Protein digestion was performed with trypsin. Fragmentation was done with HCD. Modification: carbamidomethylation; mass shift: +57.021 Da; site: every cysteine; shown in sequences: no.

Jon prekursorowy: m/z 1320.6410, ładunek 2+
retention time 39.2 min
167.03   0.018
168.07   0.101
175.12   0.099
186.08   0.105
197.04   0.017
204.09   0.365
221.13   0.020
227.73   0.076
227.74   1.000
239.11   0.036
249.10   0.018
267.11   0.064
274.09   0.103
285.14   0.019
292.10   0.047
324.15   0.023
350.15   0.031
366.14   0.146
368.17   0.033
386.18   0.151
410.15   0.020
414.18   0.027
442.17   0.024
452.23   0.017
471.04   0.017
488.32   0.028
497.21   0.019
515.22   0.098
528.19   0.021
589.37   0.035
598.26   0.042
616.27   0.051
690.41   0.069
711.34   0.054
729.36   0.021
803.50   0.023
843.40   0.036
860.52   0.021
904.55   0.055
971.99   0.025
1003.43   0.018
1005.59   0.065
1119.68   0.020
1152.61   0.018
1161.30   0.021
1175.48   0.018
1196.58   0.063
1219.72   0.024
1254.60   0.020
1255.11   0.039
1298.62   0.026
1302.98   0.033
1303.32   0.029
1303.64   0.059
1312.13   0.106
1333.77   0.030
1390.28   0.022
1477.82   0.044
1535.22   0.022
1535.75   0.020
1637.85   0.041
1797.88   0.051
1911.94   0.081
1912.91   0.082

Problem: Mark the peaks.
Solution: {"175.12": "y1+", "488.32": "y4+", "589.37": "y5+", "690.41": "y6+", "803.50": "y7+", "904.55": "y8+", "1005.59": "y9+", "1219.72": "y11+", "1333.77": "y12+", "1477.82": "y14+", "1637.85": "y15+", "1797.88": "y16+", "1911.94": "y17+", "1196.58": "y21++", "386.18": "b3+", "515.22": "b4+", "616.27": "b5+", "729.36": "b6+", "843.40": "b7+", "1003.43": "b8+", "368.17": "b3-H2O+", "497.21": "b4-H2O+", "598.26": "b5-H2O+", "711.34": "b6-H2O+", "221.13": "a2+", "1312.13": "precursor-NH3++", "414.18": "FHE internal"}

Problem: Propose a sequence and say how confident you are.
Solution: TFHETLNCCGSNTLTTLTTTVLR
Assignment confidence: 0.99